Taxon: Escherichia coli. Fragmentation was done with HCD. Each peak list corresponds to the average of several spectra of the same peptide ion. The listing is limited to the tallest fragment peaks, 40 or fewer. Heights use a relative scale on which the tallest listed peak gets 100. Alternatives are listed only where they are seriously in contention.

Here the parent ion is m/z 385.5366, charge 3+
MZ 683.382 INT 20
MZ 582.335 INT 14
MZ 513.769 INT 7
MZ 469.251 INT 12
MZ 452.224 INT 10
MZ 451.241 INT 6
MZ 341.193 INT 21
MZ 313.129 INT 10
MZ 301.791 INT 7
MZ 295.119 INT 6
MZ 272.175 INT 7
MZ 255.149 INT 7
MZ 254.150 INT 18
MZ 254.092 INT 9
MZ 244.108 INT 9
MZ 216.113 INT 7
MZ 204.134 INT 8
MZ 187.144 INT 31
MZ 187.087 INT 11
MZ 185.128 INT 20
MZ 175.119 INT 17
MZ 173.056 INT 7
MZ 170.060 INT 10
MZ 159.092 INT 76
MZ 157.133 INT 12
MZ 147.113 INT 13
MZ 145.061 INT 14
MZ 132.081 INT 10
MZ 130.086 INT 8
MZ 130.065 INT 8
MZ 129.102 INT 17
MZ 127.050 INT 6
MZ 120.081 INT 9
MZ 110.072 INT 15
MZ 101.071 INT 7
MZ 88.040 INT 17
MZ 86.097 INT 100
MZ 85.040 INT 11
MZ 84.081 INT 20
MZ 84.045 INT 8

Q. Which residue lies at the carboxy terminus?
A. Lysine (K)

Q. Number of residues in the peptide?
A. Its length is 10 residues.

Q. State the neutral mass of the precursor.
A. Using (m/z − 1.00728) × 3, the mass is 1153.588 Da.

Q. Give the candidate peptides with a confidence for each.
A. DGWLTIQHGK
How sure: confident, 99%

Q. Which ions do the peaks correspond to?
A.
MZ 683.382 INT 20 y6
MZ 582.335 INT 14 y5
MZ 513.769 INT 7 unknown
MZ 469.251 INT 12 y4
MZ 452.224 INT 10 y4-NH3
MZ 451.241 INT 6 y4-H2O
MZ 341.193 INT 21 y3
MZ 313.129 INT 10 unknown
MZ 301.791 INT 7 unknown
MZ 295.119 INT 6 unknown
MZ 272.175 INT 7 unknown
MZ 255.149 INT 7 unknown
MZ 254.150 INT 18 unknown
MZ 254.092 INT 9 unknown
MZ 244.108 INT 9 internal GW
MZ 216.113 INT 7 internal GW-CO
MZ 204.134 INT 8 y2
MZ 187.144 INT 31 unknown
MZ 187.087 INT 11 unknown
MZ 185.128 INT 20 unknown
MZ 175.119 INT 17 unknown
MZ 173.056 INT 7 b2
MZ 170.060 INT 10 unknown
MZ 159.092 INT 76 W immonium
MZ 157.133 INT 12 unknown
MZ 147.113 INT 13 y1
MZ 145.061 INT 14 a2
MZ 132.081 INT 10 unknown
MZ 130.086 INT 8 y1-NH3
MZ 130.065 INT 8 unknown
MZ 129.102 INT 17 y1-H2O
MZ 127.050 INT 6 unknown
MZ 120.081 INT 9 unknown
MZ 110.072 INT 15 H immonium
MZ 101.071 INT 7 Q immonium
MZ 88.040 INT 17 a1
MZ 86.097 INT 100 L/I immonium
MZ 85.040 INT 11 unknown
MZ 84.081 INT 20 K-NH3 immonium
MZ 84.045 INT 8 Q-NH3 immonium

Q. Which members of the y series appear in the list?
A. y1, y2, y3, y4, y5 and y6.

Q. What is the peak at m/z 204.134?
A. m/z 204.134, ion y2, the last 2 residues (GK), charge 1+.

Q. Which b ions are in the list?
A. b2.

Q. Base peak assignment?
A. m/z 86.097 is identified as L/I immonium, representing the immonium ion of leucine or isoleucine.